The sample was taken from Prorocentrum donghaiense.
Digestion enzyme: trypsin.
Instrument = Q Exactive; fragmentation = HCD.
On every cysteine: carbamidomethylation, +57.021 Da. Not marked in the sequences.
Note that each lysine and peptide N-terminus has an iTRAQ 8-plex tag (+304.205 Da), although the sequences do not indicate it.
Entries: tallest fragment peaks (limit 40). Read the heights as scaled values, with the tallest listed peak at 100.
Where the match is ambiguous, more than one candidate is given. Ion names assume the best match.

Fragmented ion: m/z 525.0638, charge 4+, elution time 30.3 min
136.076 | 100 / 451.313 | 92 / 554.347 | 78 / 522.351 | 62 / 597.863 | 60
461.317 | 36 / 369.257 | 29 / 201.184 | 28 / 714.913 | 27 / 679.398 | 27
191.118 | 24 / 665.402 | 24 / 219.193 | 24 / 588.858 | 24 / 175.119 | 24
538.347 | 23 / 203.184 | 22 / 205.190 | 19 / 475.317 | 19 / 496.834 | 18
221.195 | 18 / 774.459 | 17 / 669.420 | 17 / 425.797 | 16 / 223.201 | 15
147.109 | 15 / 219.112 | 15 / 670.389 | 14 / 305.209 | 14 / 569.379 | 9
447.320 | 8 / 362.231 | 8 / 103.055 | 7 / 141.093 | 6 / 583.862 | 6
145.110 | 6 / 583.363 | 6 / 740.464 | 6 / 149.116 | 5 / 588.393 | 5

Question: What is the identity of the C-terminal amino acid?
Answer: Lysine (K)

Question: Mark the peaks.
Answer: 136.076: imm Y | 191.118: int(AF-CO) | 219.112: int(AF) | 305.209: tag ion | 369.257: b1 2+ | 425.797: b2 2+ | 451.313: y1 | 461.317: b3 2+ | 496.834: b4 2+ | 522.351: y2 | 554.347: b5 2+ | 588.858: b6-H2O 2+ | 597.863: b6 2+ | 669.420: y3 | 670.389: b7-H2O 2+ | 679.398: b7 2+ | 714.913: b8 2+ | 740.464: y4

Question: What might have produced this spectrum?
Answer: KLAADSYAFAK
Probability correct: 99%

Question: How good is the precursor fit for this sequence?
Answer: -6.5 ppm, based on a calculated m/z of 525.0672.